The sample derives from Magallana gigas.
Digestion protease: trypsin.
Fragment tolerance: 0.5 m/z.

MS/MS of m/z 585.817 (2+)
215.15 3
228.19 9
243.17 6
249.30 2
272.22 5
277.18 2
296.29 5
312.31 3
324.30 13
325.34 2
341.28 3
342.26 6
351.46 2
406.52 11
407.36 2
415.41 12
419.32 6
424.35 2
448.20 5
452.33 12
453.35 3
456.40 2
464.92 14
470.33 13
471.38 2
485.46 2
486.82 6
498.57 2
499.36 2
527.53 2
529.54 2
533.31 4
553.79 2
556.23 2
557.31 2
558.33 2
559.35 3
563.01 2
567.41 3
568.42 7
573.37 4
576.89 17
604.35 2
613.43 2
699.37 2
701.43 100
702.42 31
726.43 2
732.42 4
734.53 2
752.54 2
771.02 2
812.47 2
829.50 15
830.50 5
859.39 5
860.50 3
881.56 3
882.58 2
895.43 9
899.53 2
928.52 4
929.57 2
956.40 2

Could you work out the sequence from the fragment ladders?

Converting the precursor at m/z 585.817 (2+) to neutral mass gives 1169.619 Da.

Stepping through the y ions from the C-terminus, beginning from water plus a proton (19.018):
y2 272.22: +253.20 = possibly P + R (order not shown)
y3 419.32: +147.10 = F
y4 533.31: +113.99 = N
y5 604.35: +71.04 = A
y6 701.43: +97.08 = P
y7 829.50: +128.07 = K/Q
y8 928.52: +99.02 = V
From the final y ion to the whole peptide (MH+): 242.11 = possibly E + L/I, or K/Q + N (order not shown)

The b ladder begins at 1.007 (a proton) and is read from the N-terminus:
b2 243.17: +242.16 = possibly E + L/I, or K/Q + N (order not shown)
b3 342.26: +99.09 = V
b4 470.33: +128.07 = K/Q
b5 567.41: +97.08 = P
b 899.53: +332.12 = unidentified residues
What is left from the last b ion to MH+ less water: 253.09 = possibly P + R (order not shown)

Combined: <242.16>V(K/Q)PANF<253.20>. These steps give only the mass of each gap.

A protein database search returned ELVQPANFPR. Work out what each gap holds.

242.16 Da is EL, whose residues add up to 242.127.
253.20 Da is PR, whose residues add up to 253.154.
The whole peptide comes to 1169.619 Da, against 1169.619 measured.

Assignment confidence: 0.99
Ions assigned: 215.15 [a2]; 243.17 [b2]; 272.22 [y2]; 324.30 [b3-H2O]; 342.26 [b3]; 415.41 [y7^2+]; 419.32 [y3]; 452.33 [b4-H2O]; 464.92 [y8^2+]; 470.33 [b4]; 471.38 [b4 M+1]; 533.31 [y4]; 567.41 [b5]; 576.89 [precursor-H2O^2+]; 604.35 [y5]; 701.43 [y6]; 702.42 [y6 M+1]; 829.50 [y7]; 830.50 [y7 M+1]; 881.56 [b8-H2O]; 899.53 [b8]; 928.52 [y8]; 929.57 [y8 M+1]